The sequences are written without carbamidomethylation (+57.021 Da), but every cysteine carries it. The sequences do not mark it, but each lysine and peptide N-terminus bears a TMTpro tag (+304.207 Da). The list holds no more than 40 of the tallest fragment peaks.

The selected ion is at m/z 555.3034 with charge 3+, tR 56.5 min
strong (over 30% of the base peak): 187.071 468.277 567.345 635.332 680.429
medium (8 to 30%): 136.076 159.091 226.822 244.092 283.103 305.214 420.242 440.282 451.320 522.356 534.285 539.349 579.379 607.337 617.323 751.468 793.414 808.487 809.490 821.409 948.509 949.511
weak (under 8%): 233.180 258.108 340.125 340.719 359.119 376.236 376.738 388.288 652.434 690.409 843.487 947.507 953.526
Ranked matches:
- DNTWYTGAK, 99%
Elemental formula: C63[13C]14H116N14[15N]4O22
Precursor error: +1.3 ppm
Matched intensity: 46%
Bond coverage: 8 of 8
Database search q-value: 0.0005
Order taken from the database: none
Fragment assignments: 136.076 immonium Y | 159.091 immonium W | 305.214 whole tag | 340.719 y4++ | 420.242 b1 | 451.320 y1 | 522.356 y2 | 534.285 b2 | 579.379 y3 | 607.337 a3 | 617.323 b3-H2O | 635.332 b3 | 680.429 y4 | 793.414 a4 | 821.409 b4 | 843.487 y5

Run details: The proteins were cleaved with trypsin. Mass spectrometer used: Orbitrap Fusion Lumos.